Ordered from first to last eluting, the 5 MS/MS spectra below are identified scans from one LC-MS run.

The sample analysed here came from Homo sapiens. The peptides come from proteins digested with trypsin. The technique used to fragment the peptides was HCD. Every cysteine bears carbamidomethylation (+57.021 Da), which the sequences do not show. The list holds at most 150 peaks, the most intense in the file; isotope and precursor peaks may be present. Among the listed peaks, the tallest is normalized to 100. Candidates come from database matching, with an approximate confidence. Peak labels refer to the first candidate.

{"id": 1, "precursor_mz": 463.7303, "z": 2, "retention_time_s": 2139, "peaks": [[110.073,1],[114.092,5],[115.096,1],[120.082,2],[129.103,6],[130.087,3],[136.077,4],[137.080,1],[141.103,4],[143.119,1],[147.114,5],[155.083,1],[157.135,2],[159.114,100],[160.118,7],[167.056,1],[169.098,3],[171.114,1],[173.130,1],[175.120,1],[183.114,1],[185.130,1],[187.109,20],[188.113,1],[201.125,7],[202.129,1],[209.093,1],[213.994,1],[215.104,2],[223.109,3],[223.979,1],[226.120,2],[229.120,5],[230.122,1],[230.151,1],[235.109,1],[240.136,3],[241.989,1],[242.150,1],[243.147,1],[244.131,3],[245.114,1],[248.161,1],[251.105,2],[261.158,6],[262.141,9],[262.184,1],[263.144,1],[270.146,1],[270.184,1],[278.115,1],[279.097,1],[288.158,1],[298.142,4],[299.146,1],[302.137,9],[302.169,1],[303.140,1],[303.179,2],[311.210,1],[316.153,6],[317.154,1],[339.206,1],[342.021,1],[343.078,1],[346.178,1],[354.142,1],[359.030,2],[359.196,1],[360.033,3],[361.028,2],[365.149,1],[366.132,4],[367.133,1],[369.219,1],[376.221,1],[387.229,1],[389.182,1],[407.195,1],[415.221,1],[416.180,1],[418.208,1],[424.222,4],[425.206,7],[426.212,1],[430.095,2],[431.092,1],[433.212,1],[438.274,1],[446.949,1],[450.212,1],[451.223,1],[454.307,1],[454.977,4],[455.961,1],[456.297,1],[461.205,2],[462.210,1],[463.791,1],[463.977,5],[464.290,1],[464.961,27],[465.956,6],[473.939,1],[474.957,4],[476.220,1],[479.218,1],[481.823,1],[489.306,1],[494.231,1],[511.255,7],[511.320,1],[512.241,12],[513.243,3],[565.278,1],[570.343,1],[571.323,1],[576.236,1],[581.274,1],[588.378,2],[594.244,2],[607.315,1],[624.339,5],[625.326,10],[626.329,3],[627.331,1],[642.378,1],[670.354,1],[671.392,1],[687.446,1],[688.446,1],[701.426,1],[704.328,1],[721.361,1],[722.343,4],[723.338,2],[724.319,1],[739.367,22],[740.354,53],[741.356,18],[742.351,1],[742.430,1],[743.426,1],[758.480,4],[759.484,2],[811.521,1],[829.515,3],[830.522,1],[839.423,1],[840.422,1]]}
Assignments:
y1 +K 147.114
y2 +N[+0.9840] 262.141
y3 +Y 425.206
y4 +S 512.241
y5 +L 625.326
y6 +D 740.354
y7 +V 839.423
b2 +SV 187.109
b3 +D 302.137
b4 +L 415.221
y1-H2O 129.103
y1-NH3 130.087
y2-H2O 244.131
y2-NH3 245.114
y3-H2O 407.195
y4-H2O 494.231
y5-H2O 607.315
y6-H2O 722.343
b2-H2O 169.098
a2 159.114
a4 387.229
int LS-CO 173.130
int LS-H2O 183.114
int LS 201.125
int VD 215.104
int SY-CO 223.109
int DL 229.120
int SY 251.105
int YN[+0.9840] 279.097
int DLS-H2O 298.142
int DLS 316.153
int SYN[+0.9840] 366.132
int DLSY 479.218
imm. Y 136.077
imm. Y 13C 137.080
a2 13C 160.118
b2 13C 188.113
int LS 13C 202.129
int DL 13C 230.122
y2 13C 263.144
int DLS-H2O 13C 299.146
b3 13C 303.140
int DLS 13C 317.154
int SYN[+0.9840] 13C 367.133
y3 13C 426.212
y4 13C 513.243
y5 13C 626.329
y5 13C2 627.331
y6 13C 741.356
y7 13C 840.422
Assignment: SVDLSYN[+0.9840]K 0.99
Measured neutral mass: 925.446 Da

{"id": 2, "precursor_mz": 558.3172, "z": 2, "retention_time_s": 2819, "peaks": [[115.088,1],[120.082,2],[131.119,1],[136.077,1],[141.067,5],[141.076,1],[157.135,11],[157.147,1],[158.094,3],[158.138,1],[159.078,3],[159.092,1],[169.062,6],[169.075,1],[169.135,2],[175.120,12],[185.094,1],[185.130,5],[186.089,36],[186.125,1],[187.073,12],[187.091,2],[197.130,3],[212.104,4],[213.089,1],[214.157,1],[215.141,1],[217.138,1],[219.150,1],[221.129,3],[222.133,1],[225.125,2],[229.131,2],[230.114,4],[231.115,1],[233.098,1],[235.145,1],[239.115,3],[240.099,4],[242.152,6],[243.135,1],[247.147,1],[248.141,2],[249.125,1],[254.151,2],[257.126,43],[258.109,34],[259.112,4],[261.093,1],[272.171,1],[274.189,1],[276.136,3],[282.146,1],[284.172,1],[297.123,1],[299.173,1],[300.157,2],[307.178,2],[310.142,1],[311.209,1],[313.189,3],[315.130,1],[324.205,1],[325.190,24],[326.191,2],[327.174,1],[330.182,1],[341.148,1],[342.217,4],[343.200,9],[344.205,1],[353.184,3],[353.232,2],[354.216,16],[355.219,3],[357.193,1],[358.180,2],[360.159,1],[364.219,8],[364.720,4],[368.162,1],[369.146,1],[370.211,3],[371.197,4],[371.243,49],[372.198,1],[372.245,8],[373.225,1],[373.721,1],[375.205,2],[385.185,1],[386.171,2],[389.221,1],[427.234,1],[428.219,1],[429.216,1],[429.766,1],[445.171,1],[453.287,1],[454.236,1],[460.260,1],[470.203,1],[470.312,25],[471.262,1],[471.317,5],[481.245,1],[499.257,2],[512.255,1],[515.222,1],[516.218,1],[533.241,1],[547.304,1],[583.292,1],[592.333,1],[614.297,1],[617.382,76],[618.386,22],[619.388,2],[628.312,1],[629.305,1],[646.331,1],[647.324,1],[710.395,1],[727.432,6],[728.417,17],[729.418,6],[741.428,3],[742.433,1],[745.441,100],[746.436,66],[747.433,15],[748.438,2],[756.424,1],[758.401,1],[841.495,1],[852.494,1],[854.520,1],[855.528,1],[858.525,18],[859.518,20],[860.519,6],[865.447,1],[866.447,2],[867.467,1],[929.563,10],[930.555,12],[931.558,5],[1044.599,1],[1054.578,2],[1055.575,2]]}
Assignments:
y1 +R 175.120
y2 +V 274.189
y3 +P 371.243
y4 +V 470.312
y5 +F 617.382
y6 +Q 745.441
y6²⁺ 373.225
y7 +I 858.525
y7²⁺ 429.766
y8 +A 929.563
y9 +N[+0.9840] 1044.599
b2 +AN[+0.9840] 187.073
b3 +A 258.109
b4 +I 371.197
b5 +Q 499.257
b6 +F 646.331
y1-NH3 158.094
y3-H2O 353.232
y3-NH3 354.216
y4-NH3 453.287
y6-NH3 728.417
y7-NH3 841.495
b2-H2O 169.062
b3-H2O 240.099
b4-H2O 353.184
b5-H2O 481.245
b6-H2O 628.312
a2 159.078
a3 230.114
a4 343.200
a5 471.262
int AI-CO 157.135
int VP-CO 169.135
int AI 185.130
int VP 197.130
int IQ-CO 214.157
int FV-CO 219.150
int IQ 242.152
int FV 247.147
int QF-CO 248.141
int QF 276.136
int N[+0.9840]AI 300.157
int AIQ 313.189
int QFV 375.205
int IQF 389.221
int N[+0.9840]AIQ 428.219
int AIQF 460.260
imm. F 120.082
int AI-CO 13C 158.138
a3 13C 231.115
b3 13C 259.112
a4 13C 344.205
y3-NH3 13C 355.219
b4 13C 372.198
y3 13C 372.245
y4 13C 471.317
y5 13C 618.386
y5 13C2 619.388
y6-NH3 13C 729.418
Assignment: AN[+0.9840]AIQFVPVR 0.95
Measured neutral mass: 1114.620 Da

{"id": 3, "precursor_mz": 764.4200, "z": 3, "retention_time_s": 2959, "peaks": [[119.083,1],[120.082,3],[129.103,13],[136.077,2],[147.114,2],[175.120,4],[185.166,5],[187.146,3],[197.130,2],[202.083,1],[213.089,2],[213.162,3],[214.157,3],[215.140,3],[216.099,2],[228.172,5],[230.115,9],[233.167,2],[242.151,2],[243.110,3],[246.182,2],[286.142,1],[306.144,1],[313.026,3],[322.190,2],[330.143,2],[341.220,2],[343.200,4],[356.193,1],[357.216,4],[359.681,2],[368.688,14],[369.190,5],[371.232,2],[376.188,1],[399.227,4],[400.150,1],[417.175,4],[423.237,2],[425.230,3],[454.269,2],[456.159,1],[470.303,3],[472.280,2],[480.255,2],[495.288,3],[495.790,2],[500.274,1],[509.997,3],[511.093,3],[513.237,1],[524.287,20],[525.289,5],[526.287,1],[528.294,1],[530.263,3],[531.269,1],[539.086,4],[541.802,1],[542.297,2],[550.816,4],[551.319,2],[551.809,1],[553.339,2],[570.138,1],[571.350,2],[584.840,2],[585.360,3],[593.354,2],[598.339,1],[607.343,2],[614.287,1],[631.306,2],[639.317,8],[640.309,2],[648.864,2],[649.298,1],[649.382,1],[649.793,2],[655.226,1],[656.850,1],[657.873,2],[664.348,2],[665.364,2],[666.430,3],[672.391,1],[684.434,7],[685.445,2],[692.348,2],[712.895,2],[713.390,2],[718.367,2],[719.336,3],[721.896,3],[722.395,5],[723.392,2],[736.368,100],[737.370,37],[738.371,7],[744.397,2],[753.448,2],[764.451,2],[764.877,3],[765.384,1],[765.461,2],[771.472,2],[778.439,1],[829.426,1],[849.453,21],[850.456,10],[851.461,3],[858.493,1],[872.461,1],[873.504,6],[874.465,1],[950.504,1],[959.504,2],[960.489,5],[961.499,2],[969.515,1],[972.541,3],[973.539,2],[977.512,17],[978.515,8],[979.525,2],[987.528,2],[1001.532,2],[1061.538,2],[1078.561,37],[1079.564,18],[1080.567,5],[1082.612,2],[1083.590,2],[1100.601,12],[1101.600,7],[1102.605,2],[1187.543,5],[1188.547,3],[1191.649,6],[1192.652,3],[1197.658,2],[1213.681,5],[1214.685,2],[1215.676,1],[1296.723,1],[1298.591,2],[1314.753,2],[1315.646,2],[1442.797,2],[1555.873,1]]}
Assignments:
y1 +R 175.120
y2 +F 322.190
y3 +T 423.237
y4 +T 524.287
y5 +N[+0.9840] 639.317
y6 +P 736.368
y6²⁺ 368.688
y7 +L 849.453
y7²⁺ 425.230
y8 +Q 977.512
y9 +T 1078.561
y10 +I 1191.649
b2 +VK 228.172
b3 +E 357.216
b4 +L 470.303
b5 +T 571.350
b6 +L 684.434
b7 +S 771.472
b8 +S 858.493
b9 +N 972.541
b10 +Q 1100.601
b11 +I 1213.681
b11²⁺ 607.343
b12²⁺ +T 657.873
b13 +Q 1442.797
b13²⁺ 721.896
b14 +L 1555.873
b14²⁺ 778.439
y6-NH3 719.336
y6-H2O²⁺ 359.681
y8-H2O 959.504
y8-NH3 960.489
y8-H2O²⁺ 480.255
y9-NH3 1061.538
b5-H2O 553.339
b6-H2O 666.430
b10-H2O²⁺ 541.802
b10-NH3²⁺ 542.297
b11-H2O²⁺ 598.339
b12-H2O 1296.723
b12-H2O²⁺ 648.864
b13-H2O²⁺ 712.895
b13-NH3²⁺ 713.390
int LT-CO 187.146
int LT-H2O 197.130
int SN 202.083
int PN[+0.9840] 213.089
int QI-CO 214.157
int LT 215.140
int TQ 230.115
int QI 242.151
int NQ 243.110
int SNQ 330.143
int QIT 343.200
int NQI 356.193
int KEL 371.232
int SSNQ 417.175
int KELT 472.280
imm. F 120.082
y6²⁺ 13C 369.190
y4 13C 525.289
y4 13C2 526.287
y6 13C 737.370
y6 13C2 738.371
y7 13C 850.456
y7 13C2 851.461
y8-NH3 13C 961.499
b9 13C 973.539
y8 13C 978.515
y8 13C2 979.525
y9 13C 1079.564
y9 13C2 1080.567
b10 13C 1101.600
b10 13C2 1102.605
y10 13C 1192.652
b11 13C 1214.685
Assignment: VKELTLSSNQITQLPN[+0.9840]TTFR 0.99
Measured neutral mass: 2290.238 Da

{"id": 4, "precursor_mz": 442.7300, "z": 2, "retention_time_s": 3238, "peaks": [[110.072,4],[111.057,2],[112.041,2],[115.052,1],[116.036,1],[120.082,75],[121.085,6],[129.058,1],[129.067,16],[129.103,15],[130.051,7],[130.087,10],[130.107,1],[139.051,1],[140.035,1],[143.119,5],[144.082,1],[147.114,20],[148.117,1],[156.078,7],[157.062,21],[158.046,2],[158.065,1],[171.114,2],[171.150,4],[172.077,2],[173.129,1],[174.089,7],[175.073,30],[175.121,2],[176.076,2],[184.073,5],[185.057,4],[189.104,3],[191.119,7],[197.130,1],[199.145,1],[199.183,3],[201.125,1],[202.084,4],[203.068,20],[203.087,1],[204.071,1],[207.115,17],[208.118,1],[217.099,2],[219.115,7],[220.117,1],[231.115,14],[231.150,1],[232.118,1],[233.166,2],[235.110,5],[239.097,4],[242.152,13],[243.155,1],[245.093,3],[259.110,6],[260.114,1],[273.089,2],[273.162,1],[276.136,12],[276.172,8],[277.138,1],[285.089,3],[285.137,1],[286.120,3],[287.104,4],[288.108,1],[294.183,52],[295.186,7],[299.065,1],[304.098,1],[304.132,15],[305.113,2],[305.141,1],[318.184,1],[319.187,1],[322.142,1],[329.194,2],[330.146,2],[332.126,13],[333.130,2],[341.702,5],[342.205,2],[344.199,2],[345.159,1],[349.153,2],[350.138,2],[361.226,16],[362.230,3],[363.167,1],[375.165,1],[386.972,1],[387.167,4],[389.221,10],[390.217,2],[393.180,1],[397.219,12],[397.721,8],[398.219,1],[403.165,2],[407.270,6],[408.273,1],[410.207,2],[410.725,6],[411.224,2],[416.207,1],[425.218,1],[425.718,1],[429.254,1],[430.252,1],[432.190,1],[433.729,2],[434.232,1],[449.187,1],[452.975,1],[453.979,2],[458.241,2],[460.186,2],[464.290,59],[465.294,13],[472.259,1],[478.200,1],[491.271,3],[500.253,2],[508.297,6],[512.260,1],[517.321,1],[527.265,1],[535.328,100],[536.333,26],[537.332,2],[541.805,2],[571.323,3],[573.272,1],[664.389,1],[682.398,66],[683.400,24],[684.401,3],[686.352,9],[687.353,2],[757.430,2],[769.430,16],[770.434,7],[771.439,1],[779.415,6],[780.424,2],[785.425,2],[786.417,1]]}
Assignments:
y1 +K 147.114
y2 +F 294.183
y3 +L 407.270
y4 +G 464.290
y5 +A 535.328
y6 +F 682.398
y6²⁺ 341.702
y7 +S 769.430
b2 +N[+0.9840]S 203.068
b3 +F 350.138
b5 +AG 478.200
y1-H2O 129.103
y1-NH3 130.087
y2-H2O 276.172
b2-H2O 185.057
b3-H2O 332.126
b4-H2O 403.165
b5-H2O 460.186
b6-H2O 573.272
a2 175.073
a3 322.142
precursor-H2O²⁺ 433.729
int AG 129.067
int GL-CO 143.119
int GL 171.114
int FA-CO 191.119
int SF-CO 207.115
int SF-H2O 217.099
int FA 219.115
int SF 235.110
int AGL 242.152
int FAG 276.136
int GLF 318.184
int SFAG 363.167
int FAGL 389.221
imm. F 120.082
imm. F 13C 121.085
y1-H2O 13C 130.107
y1 13C 148.117
a2 13C 176.076
b2 13C 204.071
int SF-CO 13C 208.118
int FA 13C 220.117
int AGL 13C 243.155
int FAG 13C 277.138
y2 13C 295.186
b3-H2O 13C 333.130
y6²⁺ 13C 342.205
y3 13C 408.273
precursor-H2O²⁺ 13C 434.232
y4 13C 465.294
y5 13C 536.333
y5 13C2 537.332
y6 13C 683.400
y6 13C2 684.401
y7 13C 770.434
y7 13C2 771.439
Assignment: N[+0.9840]SFAGLFK 0.90
Measured neutral mass: 883.445 Da

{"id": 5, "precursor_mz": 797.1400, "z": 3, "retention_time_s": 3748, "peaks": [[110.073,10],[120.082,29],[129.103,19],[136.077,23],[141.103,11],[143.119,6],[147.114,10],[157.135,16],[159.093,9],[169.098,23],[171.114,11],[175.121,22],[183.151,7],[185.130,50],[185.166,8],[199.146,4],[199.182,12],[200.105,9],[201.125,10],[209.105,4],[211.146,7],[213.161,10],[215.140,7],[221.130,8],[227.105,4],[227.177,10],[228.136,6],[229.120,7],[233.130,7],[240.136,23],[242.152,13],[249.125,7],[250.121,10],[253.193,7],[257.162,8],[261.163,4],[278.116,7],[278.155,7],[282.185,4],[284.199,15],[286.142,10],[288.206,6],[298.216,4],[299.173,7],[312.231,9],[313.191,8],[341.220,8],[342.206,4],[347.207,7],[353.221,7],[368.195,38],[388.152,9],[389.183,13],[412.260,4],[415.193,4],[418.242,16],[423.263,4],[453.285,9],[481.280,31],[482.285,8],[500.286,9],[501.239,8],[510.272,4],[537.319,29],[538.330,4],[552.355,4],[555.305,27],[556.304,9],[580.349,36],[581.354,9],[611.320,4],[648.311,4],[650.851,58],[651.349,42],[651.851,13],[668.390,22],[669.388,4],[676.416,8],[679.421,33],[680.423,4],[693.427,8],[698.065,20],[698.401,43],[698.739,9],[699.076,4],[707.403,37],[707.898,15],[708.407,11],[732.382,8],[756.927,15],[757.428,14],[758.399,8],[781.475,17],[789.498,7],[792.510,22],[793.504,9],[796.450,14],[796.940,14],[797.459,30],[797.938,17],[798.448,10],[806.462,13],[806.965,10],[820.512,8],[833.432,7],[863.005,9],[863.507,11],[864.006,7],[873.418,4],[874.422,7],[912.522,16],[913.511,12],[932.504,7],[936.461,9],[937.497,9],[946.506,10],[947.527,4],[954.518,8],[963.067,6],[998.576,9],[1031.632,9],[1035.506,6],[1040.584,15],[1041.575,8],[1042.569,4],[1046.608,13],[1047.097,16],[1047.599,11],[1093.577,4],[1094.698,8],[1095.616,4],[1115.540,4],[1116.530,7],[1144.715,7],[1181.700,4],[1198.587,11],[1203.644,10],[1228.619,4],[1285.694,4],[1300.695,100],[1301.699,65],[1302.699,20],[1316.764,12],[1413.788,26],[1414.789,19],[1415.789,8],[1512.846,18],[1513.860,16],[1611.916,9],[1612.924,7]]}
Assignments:
y1 +R 175.121
y3 +AT 347.207
y4 +A 418.242
y5 +H 555.305
y5²⁺ 278.155
y6 +L 668.390
y7 +L 781.475
y8 +M 912.522
y9 +Q 1040.584
y10 +Y 1203.644
y11 +P 1300.695
y11²⁺ 650.851
y12 +L 1413.788
y13 +V 1512.846
y13²⁺ 756.927
y14 +V 1611.916
y14²⁺ 806.462
y15²⁺ +L 863.005
y19²⁺ 1046.608
y19³⁺ 698.065
b2 +LA 185.130
b3 +I 298.216
a2 157.135
int PAA 240.136
int AIP 282.185
int LVV 312.231
int AQL 313.191
int QLV 341.220
int AIPA 353.221
int PAAQ 368.195
int PYQ 389.183
int AQLV 412.260
int PAAQL 481.280
int PAAQLV 580.349
imm. H 110.073
imm. Y 136.077
int PAAQL 13C 482.285
y5 13C 556.304
int PAAQLV 13C 581.354
y11²⁺ 13C 651.349
y11²⁺ 13C2 651.851
y6 13C 669.388
y19³⁺ 13C 698.401
y19³⁺ 13C2 698.739
y19³⁺ 13C3 699.076
y13²⁺ 13C 757.428
y14²⁺ 13C 806.965
y15²⁺ 13C 863.507
y15²⁺ 13C2 864.006
y11 13C 1301.699
y11 13C2 1302.699
y12 13C 1414.789
y12 13C2 1415.789
y13 13C 1513.860
y14 13C 1612.924
Assignment: LAIPAAQLVVLPYQMLLHAATR 0.90
Measured neutral mass: 2388.398 Da